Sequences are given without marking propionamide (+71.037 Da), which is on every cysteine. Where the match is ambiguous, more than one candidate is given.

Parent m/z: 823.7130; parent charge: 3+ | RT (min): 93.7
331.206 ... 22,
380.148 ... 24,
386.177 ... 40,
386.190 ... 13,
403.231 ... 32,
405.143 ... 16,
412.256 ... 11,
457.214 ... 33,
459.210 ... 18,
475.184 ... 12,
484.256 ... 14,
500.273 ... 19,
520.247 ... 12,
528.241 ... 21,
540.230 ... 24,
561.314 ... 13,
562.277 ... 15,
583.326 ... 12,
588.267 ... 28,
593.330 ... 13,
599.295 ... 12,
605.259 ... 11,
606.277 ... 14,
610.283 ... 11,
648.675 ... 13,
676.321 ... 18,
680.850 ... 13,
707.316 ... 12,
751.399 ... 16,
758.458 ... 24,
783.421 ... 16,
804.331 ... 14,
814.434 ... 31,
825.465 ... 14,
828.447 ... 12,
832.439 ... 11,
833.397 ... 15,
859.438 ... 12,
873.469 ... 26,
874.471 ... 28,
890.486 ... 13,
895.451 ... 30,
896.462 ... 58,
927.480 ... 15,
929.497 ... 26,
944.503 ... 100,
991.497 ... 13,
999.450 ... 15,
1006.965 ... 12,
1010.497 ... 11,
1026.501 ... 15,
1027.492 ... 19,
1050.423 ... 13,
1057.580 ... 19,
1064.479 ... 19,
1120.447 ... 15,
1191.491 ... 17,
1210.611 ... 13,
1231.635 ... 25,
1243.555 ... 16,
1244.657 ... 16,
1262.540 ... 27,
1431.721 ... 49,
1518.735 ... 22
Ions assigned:
m/z 895.451: y9
m/z 588.267: b5-H2O
m/z 500.273: y5-NH3
m/z 1064.479: b9
m/z 459.210: b4
m/z 751.399: y7
m/z 1026.501: y10
m/z 606.277: b5
m/z 412.256: y4-H2O
Possible peptides:
#1 DLTEFSELEYSEMGSSFSVSPK (high, 90%)
Modifications: none | Elemental formula: C108H161N23O41S | Share of listed intensity explained: 13% | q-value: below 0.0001 | From protein: Reticulon-4 (RTN4, Q9NQC3) | Organism: Homo sapiens | Neutral mass: 2468.117 Da

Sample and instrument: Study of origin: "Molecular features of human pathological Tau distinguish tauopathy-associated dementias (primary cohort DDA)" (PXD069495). The sample comes from Homo sapiens. Conditions of this sample: material: cerebral cortex; clinical group: chronic traumatic encephalopathy; extract: sarkosyl-insoluble fraction. The proteins underwent trypsin digestion. Measurements were performed with timsTOF Pro as the instrument.